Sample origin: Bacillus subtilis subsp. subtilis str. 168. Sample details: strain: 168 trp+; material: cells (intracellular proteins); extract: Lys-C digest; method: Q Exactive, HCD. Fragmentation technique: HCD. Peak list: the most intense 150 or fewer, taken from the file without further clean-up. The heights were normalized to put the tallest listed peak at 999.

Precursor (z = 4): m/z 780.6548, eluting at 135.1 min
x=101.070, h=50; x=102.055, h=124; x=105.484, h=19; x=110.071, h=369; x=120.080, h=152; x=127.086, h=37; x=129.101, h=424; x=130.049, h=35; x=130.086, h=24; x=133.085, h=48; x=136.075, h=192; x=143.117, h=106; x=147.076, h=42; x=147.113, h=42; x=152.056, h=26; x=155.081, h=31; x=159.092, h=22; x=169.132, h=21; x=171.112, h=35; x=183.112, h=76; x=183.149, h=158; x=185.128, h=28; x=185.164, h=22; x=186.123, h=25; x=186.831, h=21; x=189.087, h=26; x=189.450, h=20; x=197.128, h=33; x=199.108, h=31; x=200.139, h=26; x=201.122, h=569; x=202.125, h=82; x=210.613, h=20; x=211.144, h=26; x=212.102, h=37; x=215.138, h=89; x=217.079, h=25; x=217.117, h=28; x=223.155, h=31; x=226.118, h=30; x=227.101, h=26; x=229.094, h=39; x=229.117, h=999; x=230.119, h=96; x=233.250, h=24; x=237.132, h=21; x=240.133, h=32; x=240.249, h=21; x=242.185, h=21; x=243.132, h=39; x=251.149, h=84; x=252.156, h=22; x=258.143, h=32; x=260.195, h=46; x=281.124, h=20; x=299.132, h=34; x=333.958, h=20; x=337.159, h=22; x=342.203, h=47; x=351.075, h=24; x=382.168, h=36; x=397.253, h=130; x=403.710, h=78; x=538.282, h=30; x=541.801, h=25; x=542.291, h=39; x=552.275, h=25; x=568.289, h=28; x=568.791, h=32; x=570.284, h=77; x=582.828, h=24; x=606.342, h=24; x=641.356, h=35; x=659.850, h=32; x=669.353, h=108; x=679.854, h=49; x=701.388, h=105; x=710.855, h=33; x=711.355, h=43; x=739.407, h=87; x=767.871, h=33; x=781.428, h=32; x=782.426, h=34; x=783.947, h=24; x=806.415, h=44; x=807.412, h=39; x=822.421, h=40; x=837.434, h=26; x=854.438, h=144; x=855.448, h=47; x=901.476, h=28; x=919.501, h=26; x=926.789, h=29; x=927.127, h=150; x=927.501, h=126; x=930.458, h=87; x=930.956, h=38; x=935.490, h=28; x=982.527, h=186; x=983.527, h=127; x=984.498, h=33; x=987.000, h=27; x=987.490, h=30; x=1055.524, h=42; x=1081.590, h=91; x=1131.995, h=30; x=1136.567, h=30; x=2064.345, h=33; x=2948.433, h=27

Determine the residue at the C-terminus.
Lysine, K.

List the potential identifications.
1. VELPGGSTGLVHISEVADNYVKDINDHLK, probability 99%

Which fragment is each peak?
y1+ at 147.113; y2+ at 260.195; y3+ at 397.253; y6+ at 739.407; y7+ at 854.438; y8+ at 982.527; y9+ at 1081.590; y11++ at 679.854; y14++ at 822.421; y16++ at 930.458; y17++ at 987.000; y18++ at 1055.524; y26+++ at 926.789; b2+ at 229.117; b3+ at 342.203; y1-H2O+ at 129.101; y1-NH3+ at 130.086; y2-H2O+ at 242.185; a2+ at 201.122; internal-PG-CO at 127.086; internal-GL-CO at 143.117; internal-PG at 155.081; internal-GL at 171.112; internal-LP-CO at 183.149; internal-ST at 189.087; internal-LP at 211.144; internal-PGG at 212.102; internal-EL-CO at 215.138; internal-SE at 217.079; internal-HI-CO at 223.155; internal-VH at 237.132; internal-EL at 243.132; internal-HI at 251.149; internal-PGGS at 299.132; imm(E) at 102.055; imm(H) at 110.071; imm(Y) at 136.075; a2+ isotope at 202.125; b2+ isotope at 230.119; y7+ isotope at 855.448; y16++ isotope at 930.956; y8+ isotope at 983.527

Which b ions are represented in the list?
b2 and b3.

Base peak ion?
m/z 229.117 is identified as b2+, representing the first 2 residues (VE), charge 1+.

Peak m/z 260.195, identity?
Assignment for m/z 260.195: y2+, i.e. the last 2 residues (LK), charge 1+.

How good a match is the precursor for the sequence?
From the calculated m/z, 780.6556, an error of -1.1 ppm follows.